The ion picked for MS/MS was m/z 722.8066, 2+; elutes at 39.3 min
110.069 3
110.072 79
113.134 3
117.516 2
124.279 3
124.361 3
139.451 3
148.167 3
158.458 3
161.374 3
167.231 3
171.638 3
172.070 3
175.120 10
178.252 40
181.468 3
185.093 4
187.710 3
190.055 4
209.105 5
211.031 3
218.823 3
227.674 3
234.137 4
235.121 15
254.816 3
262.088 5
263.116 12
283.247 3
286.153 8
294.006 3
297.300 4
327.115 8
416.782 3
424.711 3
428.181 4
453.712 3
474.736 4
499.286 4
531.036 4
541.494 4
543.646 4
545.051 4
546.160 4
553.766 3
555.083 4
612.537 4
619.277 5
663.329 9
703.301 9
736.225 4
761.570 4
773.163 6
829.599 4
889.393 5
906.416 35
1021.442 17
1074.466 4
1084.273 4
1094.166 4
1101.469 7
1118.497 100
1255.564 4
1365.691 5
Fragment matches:
y1 +R 175.120
y5 663.329
y7 +NE 906.416
y7++ 453.712
y8 +D 1021.442
y9 +P 1118.497
y10 +H 1255.564
b1 +[Acetyl]-M[Oxidation] 190.055
b2 +H 327.115
y2-NH3 286.153
y7-NH3 889.393
y9-NH3 1101.469
y10-H2O++ 619.277
b2-CH4SO 263.116
internal HP 235.121
internal TC[Carbamidomethyl] 262.088
imm(H) 110.072
First choice: [Acetyl]-M[Oxidation]HPDNETC[Carbamidomethyl]VQR, 0.99
Modifications: acetylation on the N-terminus, oxidation on M1 and carbamidomethylation on C8
Molecular formula: C56H89N19O22S2
Monoisotopic mass: 1443.5871 Da
Intensity explained: 61%
Cleavages seen: 6 of 10
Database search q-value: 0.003
Organism: Desulfitobacterium hafniense
Precursor neutral mass: 1443.599 Da
Residues the ladder does not order: N5-E6, T7-Q10

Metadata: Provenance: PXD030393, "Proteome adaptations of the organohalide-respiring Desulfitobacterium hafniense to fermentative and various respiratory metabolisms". Source organism: Desulfitobacterium hafniense DCB-2. The sample: strain: DCB-2; material: cells; extract: OFF-Gel peptide fraction; fraction: 01. The enzyme used for digestion was trypsin. How were the spectra acquired? On Orbitrap Fusion Lumos, using HCD.